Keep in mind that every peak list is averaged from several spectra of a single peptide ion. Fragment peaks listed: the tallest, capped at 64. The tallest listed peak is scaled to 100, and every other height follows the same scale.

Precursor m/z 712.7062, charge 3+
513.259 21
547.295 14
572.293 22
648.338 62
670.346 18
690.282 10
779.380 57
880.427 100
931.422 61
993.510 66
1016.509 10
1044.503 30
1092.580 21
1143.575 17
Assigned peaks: 513.259 -> b5, 547.295 -> y4, 648.338 -> y5, 779.380 -> y6, 880.427 -> y7, 931.422 -> b9, 993.510 -> y8, 1016.509 -> a10, 1044.503 -> b10, 1092.580 -> y9, 1143.575 -> b11
Matches:
- LQDGVTTTDIVLTMTQMLR (strong)
Elemental formula: C90H158N24O31S2 | Calculated mass: 2135.0966 Da | Share of listed intensity explained: 90%

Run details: The origin of the sample is Zea mays. Fragmentation method: CID.